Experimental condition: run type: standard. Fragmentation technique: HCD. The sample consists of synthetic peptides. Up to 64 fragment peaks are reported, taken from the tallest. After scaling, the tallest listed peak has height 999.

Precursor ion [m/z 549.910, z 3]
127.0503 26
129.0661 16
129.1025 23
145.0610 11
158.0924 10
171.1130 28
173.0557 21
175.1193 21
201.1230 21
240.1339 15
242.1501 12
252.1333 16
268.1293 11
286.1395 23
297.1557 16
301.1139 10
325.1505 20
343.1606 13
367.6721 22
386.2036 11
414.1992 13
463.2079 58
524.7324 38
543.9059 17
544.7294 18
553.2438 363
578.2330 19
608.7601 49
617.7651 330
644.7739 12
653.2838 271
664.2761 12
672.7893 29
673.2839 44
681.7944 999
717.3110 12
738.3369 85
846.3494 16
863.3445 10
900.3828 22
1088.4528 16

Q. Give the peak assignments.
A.
m/z 175.1193: y1
m/z 463.2079: y4
m/z 578.2330: y5
m/z 367.6721: y6²⁺
m/z 524.7324: y9²⁺
m/z 553.2438: y10²⁺
m/z 617.7651: y11²⁺
m/z 653.2838: y12²⁺
m/z 681.7944: y13²⁺
m/z 738.3369: y14²⁺
m/z 173.0557: b2
m/z 286.1395: b3
m/z 343.1606: b4
m/z 414.1992: b5
m/z 158.0924: y1-NH3
m/z 717.3110: y6-NH3
m/z 846.3494: y7-NH3
m/z 1088.4528: y10-NH3
m/z 544.7294: y10-NH3²⁺
m/z 608.7601: y11-H2O²⁺
m/z 644.7739: y12-NH3²⁺
m/z 672.7893: y13-H2O²⁺
m/z 268.1293: b3-H2O
m/z 325.1505: b4-H2O
m/z 664.2761: b13-H2O²⁺
m/z 145.0610: a2
m/z 386.2036: a5
m/z 543.9059: prec-H2O³⁺
m/z 129.0661: int(GA)
m/z 171.1130: int(LG)
m/z 242.1501: int(LGA)

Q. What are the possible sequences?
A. GDLGAEGGQERDC[Carbamidomethyl]AGR, probability 99%

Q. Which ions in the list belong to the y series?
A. y1, y4, y5, y6, y9, y10, y11, y12, y13 and y14.

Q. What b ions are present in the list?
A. b2, b3, b4 and b5.

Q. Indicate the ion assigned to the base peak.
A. The annotation at m/z 681.7944 is y13²⁺, which stands for the last 13 residues (GAEGGQERDCAGR), charge 2+.

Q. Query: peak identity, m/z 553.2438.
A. Peak m/z 553.2438 -> y10²⁺: the last 10 residues (GGQERDCAGR), charge 2+.